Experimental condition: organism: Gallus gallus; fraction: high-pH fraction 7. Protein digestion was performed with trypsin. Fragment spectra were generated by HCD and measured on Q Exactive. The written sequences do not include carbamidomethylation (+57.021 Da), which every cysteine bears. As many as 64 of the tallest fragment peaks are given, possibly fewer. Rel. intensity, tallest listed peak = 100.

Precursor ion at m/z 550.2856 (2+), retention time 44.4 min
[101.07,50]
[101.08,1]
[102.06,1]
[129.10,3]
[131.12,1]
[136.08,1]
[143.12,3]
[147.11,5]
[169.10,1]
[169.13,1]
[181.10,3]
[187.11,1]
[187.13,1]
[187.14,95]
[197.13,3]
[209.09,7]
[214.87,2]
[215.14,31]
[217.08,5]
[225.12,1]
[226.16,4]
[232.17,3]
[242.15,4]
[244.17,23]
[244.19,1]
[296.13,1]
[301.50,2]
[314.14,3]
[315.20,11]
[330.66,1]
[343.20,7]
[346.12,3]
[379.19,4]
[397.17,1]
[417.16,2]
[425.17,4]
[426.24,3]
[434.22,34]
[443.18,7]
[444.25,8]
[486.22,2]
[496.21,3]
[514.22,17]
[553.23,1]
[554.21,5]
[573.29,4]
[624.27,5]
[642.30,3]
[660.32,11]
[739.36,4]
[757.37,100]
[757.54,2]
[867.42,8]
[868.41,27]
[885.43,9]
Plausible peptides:
1. TLQPSEEAPK (99%)
Chemical formula: C47H78N12O18; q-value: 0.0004; Taxon: Gallus gallus; Order taken from the database: T1-L2
Annotation: 101.07 [imm(Q)], 102.06 [imm(E)], 129.10 [y1-H2O], 147.11 [y1], 169.10 [int AP], 187.14 [a2], 197.13 [b2-H2O], 215.14 [b2], 217.08 [int SE], 226.16 [y2-H2O], 242.15 [int LQ], 244.17 [y2], 296.13 [int PSE-H2O], 314.14 [int PSE], 315.20 [y3], 330.66 [y6++], 343.20 [b3], 346.12 [int SEE], 379.19 [y7++], 417.16 [int SEEA], 426.24 [y4-H2O], 434.22 [y8-H2O++], 443.18 [int PSEE], 444.25 [y4], 514.22 [int PSEEA], 573.29 [y5], 660.32 [y6], 739.36 [y7-H2O], 757.37 [y7], 867.42 [y8-H2O], 868.41 [y8-NH3], 885.43 [y8]